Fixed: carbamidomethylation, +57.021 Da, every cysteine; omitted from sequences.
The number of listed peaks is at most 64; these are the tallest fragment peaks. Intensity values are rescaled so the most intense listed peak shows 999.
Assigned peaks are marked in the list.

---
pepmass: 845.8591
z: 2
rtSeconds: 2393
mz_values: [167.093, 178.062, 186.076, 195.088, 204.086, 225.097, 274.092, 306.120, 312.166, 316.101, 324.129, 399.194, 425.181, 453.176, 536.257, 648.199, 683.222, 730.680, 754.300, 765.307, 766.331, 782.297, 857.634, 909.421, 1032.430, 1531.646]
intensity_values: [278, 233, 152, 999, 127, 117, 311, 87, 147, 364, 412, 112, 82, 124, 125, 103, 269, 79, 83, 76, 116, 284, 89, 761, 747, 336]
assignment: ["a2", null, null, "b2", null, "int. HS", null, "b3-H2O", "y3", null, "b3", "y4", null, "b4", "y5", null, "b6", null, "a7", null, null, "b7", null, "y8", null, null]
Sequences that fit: {"GHEEDDVPEFHSHGV": 0.99}
Modifications: none
Elemental formula: C72H99N21O27
Precursor mass error: +1.0 ppm
Intensity explained: 57%
Bonds covered: 8 of 14
From protein: Fibrinogen alpha chain (LOC106578169, A0A1S3N9Y0)
Species: Salmo salar
Precursor neutral mass: 1689.704 Da
Termini: one end was not made by the enzyme
Order taken from the database: G1-H2, P8-F10, H13-V15

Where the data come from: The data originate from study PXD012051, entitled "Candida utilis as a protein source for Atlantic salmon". Species of origin: Salmo salar. Recorded for this sample: material: blood plasma. Proteins were proteolysed with trypsin. Acquisition was done on Q Exactive.